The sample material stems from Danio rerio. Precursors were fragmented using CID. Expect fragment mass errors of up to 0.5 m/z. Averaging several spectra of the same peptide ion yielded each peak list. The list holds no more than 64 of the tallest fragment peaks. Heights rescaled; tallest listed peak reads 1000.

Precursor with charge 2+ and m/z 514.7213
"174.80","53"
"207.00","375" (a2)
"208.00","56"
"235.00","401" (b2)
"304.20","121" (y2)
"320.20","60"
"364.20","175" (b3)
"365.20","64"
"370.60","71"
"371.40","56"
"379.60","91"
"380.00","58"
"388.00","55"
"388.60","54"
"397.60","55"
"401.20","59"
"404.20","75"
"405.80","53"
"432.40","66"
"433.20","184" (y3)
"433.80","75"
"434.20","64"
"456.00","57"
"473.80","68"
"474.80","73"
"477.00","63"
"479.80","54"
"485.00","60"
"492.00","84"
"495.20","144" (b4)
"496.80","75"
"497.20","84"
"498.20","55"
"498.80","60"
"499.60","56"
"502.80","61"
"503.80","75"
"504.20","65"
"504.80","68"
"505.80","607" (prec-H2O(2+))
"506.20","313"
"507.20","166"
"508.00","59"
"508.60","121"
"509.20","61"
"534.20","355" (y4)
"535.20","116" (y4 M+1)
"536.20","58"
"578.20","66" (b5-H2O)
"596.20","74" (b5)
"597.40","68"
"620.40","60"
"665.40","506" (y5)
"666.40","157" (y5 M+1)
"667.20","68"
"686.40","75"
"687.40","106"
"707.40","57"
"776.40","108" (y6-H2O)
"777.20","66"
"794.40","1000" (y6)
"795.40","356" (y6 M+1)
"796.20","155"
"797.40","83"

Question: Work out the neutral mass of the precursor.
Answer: Neutral mass = 2 × (m/z − 1.00728) = 1027.428 Da.

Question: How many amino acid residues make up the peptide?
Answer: 8 residues in total.

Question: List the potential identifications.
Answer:
1. SFEMTEER (confident)

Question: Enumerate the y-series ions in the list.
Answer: y2, y3, y4, y5 and y6.

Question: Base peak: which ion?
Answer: The peak at m/z 794.40 is assigned to y6, which represents the last 6 residues (EMTEER), charge 1+.

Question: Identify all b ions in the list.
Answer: b2, b3, b4 and b5.